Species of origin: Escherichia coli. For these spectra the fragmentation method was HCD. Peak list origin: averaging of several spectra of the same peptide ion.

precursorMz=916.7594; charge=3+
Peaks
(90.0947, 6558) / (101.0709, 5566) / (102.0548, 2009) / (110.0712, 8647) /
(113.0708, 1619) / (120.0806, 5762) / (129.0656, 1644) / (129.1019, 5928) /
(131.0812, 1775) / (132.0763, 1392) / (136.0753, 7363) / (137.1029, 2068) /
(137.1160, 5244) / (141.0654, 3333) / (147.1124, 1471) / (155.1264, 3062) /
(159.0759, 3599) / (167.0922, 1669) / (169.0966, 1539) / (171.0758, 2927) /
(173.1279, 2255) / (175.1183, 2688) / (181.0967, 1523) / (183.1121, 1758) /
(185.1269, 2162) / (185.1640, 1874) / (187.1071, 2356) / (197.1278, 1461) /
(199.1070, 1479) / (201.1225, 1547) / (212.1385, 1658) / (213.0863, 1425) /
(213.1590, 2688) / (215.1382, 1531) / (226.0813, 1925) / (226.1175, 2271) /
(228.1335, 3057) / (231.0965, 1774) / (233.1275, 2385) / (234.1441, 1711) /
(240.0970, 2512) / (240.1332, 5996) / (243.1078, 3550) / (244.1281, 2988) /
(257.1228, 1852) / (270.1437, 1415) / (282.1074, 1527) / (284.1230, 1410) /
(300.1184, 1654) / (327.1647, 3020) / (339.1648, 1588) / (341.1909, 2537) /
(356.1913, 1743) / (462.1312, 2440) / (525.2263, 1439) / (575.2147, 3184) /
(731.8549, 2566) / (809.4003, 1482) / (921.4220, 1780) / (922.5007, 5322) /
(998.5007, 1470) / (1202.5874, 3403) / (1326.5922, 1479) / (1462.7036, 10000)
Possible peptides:
* GTVSTESGVLNQQPYGFN[+0.9840]TR[+0.9840]FEGEK[+0.9840] (less likely, 15%)
* GTVSTESGVLN[+0.9840]QQPYGFNTR[+0.9840]FEGEK[+0.9840] (less likely, 10%)
* GTVSTESGVLNQ[+0.9840]QPYGFNTR[+0.9840]FEGEK[+0.9840] (less likely, 10%)
* GTVSTESGVLNQQ[+0.9840]PYGFNTR[+0.9840]FEGEK[+0.9840] (less likely, 10%)
The doubt is over which residue is modified.
Fragment ions for the first candidate: 101.0709 is imm Q; 102.0548 is imm E; 120.0806 is imm F; 131.0812 is a2; 136.0753 is imm Y; 141.0654 is b2-H2O; 159.0759 is b2; 240.1332 is b3-H2O; 327.1647 is b4-H2O; 1202.5874 is y21 2+